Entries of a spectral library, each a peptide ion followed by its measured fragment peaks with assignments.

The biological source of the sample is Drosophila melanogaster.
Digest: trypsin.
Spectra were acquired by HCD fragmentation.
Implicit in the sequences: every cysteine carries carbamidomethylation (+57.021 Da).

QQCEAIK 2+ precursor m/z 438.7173
101.072 12 <a1>
102.056 9 <imm. E>
109.310 4
109.939 4
110.072 11
112.088 7
116.071 5
119.391 4
120.066 10
126.530 4
129.066 13
129.103 39 <y1-H2O>
130.087 26 <y1-NH3>
133.044 9 <imm. C(cam)>
136.076 16
146.093 5
147.113 44 <y1>
157.134 4
158.093 7
171.077 8
175.119 15
187.145 17
188.461 5
195.077 8
199.072 6
207.114 8
210.080 65
210.547 98
210.559 16
211.010 12
211.120 4
212.103 9
212.140 14
237.135 6
240.099 15 <b2-NH3>
240.136 5
255.363 4
260.198 13 <y2>
266.162 4
268.696 5
284.846 5
290.082 5
299.172 13
303.402 30
331.235 13 <y3>
340.210 10
342.177 10
361.119 16 <int(CEA)>
368.205 100
383.104 5
396.225 10
420.909 5
422.253 6
429.711 7 <parent-H2O^2>
460.275 5 <y4>
528.191 5 <b4-H2O>
599.226 14 <b5-H2O>
604.324 5
620.309 18 <y5>
642.323 8
666.383 6
668.387 5
712.310 5 <b6-H2O>
Confidence: near certain

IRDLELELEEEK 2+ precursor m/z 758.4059
101.072 14
102.056 22 <imm. E>
110.072 18
120.082 26
129.103 52 <y1-H2O>
130.087 24 <y1-NH3>
136.076 12
143.119 11
147.113 35 <y1>
167.082 9
169.134 17
171.113 25
175.120 26
184.109 9
200.140 11
201.124 8
210.026 10
211.061 14
211.077 74
211.088 30
211.097 14
212.104 100
215.140 8
217.138 12
229.119 11
240.135 11
243.135 17
246.157 9
258.146 24 <y2-H2O>
259.094 9
276.156 27 <y2>
297.193 9
300.157 21
303.406 20
325.188 55
358.162 20 <int(DLE)>
387.189 15 <y3-H2O>
405.200 13 <y3>
514.245 8
534.243 10 <y4>
622.331 12
627.352 18 <b5>
699.362 9
742.365 17
869.474 43 <b7>
889.440 11
972.571 10
982.564 24 <b8>
1056.515 12
1057.516 16
1058.524 22
1073.513 10
1075.515 9
1076.523 25
1077.523 51
1111.611 29 <b9>
1186.594 10
1189.602 8
1190.607 40
1212.646 9 <a10>
1240.645 24 <b10>
1241.653 26 <b10 13C>
1342.688 9
1369.686 19 <b11>
Confidence: near certain